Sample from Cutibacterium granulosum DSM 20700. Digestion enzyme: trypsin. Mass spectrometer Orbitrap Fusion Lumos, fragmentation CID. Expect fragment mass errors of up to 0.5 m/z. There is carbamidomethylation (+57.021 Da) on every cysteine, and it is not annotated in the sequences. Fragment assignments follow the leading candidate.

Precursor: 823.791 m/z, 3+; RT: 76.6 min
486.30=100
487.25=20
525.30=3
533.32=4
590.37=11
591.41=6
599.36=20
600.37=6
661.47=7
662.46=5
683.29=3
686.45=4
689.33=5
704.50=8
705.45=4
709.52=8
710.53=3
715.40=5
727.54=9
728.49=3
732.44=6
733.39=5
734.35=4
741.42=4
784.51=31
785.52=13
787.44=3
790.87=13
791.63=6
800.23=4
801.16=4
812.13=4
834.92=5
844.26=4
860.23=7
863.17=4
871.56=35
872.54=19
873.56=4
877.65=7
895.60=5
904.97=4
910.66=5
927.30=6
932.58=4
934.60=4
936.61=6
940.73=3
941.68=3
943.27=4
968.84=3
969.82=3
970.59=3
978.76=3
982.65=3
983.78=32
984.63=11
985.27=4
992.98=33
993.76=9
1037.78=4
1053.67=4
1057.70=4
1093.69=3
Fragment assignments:
- y_4, 486.30
- y_5 +I, 599.36
- y_6 +Q, 727.54
- y_7 +G, 784.51
- y_8 +S, 871.56
- y_10 +SV, 1057.70
- b_6, 704.50
- b_19^2, 992.98
- b_6-18, 686.45
- b_19-18^2, 983.78
- y_4 M+1, 487.25
- y_5 M+1, 600.37
- y_6 M+1, 728.49
- y_7 M+1, 785.52
Leading candidate: KELFSVPALGWLASVSGQIPVDR 99%
Modifications: none | Calculated monoisotopic mass: 2468.3427 Da | Matched intensity: 55% | Backbone bonds with an ion: 7 of 22 | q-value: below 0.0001 | Protein match: Acyltransferase (H641_02404, U1F1G7) | Protein positions: 80-102 | Species: Cutibacterium granulosum | Observed mass: 2468.351 Da | Residues whose order the peaks leave open: K1-V6, P7-A13, S14-V15, P20-R23